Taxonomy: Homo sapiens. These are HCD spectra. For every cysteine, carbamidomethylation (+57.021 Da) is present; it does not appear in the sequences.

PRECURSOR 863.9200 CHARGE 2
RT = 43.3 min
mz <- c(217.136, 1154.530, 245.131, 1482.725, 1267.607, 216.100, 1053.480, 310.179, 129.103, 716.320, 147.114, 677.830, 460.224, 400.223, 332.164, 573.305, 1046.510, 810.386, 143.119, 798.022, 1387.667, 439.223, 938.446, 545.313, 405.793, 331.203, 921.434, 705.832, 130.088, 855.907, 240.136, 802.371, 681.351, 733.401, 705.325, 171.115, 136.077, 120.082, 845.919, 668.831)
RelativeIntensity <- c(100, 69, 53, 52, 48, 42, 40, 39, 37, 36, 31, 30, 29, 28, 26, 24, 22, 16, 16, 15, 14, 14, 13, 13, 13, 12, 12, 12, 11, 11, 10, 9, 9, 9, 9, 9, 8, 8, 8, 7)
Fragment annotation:
* 147.11 = y1+
* 310.18 = y2+
* 439.22 = y3+
* 681.35 = y5+
* 938.45 = y7+
* 1053.48 = y8+
* 1154.53 = y9+
* 1267.61 = y10+
* 245.13 = b2+
* 332.16 = b3+
* 460.22 = b4+
* 573.31 = b5+
* 129.10 = y1-H2O+
* 130.09 = y1-NH3+
* 921.43 = y7-NH3+
* 217.14 = a2+
* 545.31 = a5+
* 216.10 = internal SQ
* 120.08 = imm F
* 136.08 = imm Y
Potential peptides:
1. PFSQLTDQELEEYK, very strong, 99%
Chemical formula: C77H115N17O28 | Theoretical neutral mass: 1725.8097 Da | Explained intensity: 65% | Taxon: Homo sapiens | Order not fixed by the main ion series: P1-F2, Q8-E9, L10-E11